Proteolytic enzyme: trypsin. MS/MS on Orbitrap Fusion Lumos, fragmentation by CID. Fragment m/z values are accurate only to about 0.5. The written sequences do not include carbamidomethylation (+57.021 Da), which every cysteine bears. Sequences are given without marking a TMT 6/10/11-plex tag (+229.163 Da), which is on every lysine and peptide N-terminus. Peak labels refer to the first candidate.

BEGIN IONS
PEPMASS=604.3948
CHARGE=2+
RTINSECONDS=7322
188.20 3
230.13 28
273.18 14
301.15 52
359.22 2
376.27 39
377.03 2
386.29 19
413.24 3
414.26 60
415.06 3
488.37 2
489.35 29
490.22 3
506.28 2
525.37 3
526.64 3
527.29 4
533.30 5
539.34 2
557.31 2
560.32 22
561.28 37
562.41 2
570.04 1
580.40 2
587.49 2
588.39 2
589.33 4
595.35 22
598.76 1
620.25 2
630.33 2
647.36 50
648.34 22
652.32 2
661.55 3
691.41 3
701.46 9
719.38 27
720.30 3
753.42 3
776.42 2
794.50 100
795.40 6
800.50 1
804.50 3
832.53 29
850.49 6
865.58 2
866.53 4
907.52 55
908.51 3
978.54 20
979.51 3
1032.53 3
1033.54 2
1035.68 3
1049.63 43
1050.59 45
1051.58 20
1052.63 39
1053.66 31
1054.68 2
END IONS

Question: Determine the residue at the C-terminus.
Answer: Lysine, written K.

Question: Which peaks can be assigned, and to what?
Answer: y1 +K = 376.27, y2 +L = 489.35, y3 +A = 560.32, y4 +S = 647.36, y5 +F = 794.50, y6 +I = 907.52, b1 +A = 301.15, b2 +I = 414.26, b3 +F = 561.28, b5 +SA = 719.38, b6 +L = 832.53, y5-H2O = 776.42, b5-H2O = 701.46, a1 = 273.18, a2 = 386.29, a3 = 533.30, a5 = 691.41, a6 = 804.50, precursor-H2O++ = 595.35, b2 isotope = 415.06, y2 isotope = 490.22, b3 isotope = 562.41, b5 isotope = 720.30, y5 isotope = 795.40, y6 isotope = 908.51

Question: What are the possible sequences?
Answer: AIFSALK
How sure: 0.99

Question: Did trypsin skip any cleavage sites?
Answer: Missed cleavages: none.

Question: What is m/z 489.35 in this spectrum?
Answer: Assignment for m/z 489.35: y2, i.e. the last 2 residues (LK), charge 1+.